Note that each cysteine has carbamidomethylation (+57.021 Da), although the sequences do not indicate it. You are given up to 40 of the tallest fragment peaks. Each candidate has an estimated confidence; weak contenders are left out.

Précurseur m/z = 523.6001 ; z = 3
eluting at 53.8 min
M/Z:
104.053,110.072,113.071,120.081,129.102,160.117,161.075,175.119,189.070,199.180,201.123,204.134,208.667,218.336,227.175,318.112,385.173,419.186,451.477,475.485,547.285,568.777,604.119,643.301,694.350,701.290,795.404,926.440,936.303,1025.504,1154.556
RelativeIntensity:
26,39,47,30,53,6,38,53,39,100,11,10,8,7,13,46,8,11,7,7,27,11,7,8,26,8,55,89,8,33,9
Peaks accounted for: a_2+ (199.180); y_7+ (926.440); y_6+ (795.404); y_1+ (175.119); int. GME (318.112); int. GM (189.070); int. GM-CO (161.075); y_8+ (1025.504); imm(F) (120.081); y_4+ (547.285); y_5+ (694.350); imm(M) (104.053); b_2+ (227.175); y_3+ (419.186); y_9-H2O++ (568.777); y_9+ (1154.556); y_10++ (643.301)
ID: ILGMEVMTFKEDR, probability 99%
Mass error: +3.0 ppm | Share of listed intensity explained: 73% | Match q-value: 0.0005 | Protein match: Glyoxalase domain-containing protein 5 (GLOD5, A6NK44) | Species: Homo sapiens | Observed mass: 1567.778 Da | Order not fixed by the main ion series: E11-D12

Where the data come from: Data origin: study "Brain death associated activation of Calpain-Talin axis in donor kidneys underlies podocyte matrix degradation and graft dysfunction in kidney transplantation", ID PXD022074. Species: Homo sapiens. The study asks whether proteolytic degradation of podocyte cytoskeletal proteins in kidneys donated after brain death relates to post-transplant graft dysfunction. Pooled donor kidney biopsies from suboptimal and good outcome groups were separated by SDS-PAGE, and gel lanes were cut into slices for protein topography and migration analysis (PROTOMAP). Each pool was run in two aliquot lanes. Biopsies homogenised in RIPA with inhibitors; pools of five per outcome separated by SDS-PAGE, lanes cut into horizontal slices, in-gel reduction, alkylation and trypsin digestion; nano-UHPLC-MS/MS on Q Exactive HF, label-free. Sample conditions: run type: fraction series; material: kidney cortex biopsy, pooled; fraction: gel slice 22. The protease here was trypsin. Acquisition was done on Q Exactive HF.